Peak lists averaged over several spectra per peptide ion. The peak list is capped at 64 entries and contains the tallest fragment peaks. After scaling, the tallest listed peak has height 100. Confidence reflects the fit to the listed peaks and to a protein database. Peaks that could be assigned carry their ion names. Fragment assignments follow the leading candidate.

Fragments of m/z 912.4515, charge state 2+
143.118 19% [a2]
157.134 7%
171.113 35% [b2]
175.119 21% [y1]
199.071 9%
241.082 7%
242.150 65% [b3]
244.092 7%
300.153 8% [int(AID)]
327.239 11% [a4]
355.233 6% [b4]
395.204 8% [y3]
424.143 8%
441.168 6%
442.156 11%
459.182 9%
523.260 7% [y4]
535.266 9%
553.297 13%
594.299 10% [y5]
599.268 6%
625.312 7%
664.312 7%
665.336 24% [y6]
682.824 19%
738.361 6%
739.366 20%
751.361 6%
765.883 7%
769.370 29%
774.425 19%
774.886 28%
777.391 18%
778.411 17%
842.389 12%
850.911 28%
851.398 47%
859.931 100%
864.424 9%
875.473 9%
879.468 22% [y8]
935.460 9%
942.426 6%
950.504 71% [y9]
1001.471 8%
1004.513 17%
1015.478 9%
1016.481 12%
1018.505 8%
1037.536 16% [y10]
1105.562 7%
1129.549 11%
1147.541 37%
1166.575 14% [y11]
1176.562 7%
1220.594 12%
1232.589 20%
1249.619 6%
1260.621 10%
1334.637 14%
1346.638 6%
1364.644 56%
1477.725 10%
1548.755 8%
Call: AVAIDM(+57.02)ESATIAAQGYR
Reliability: probable
PTMs: carbamidomethylation on M6 | Explained intensity: 31% | Protein: AMP nucleosidase (amn, P0AE12) | Residues: 399-415 | Species: Escherichia coli

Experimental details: The biological source of the sample is Escherichia coli. Which fragmentation method? HCD.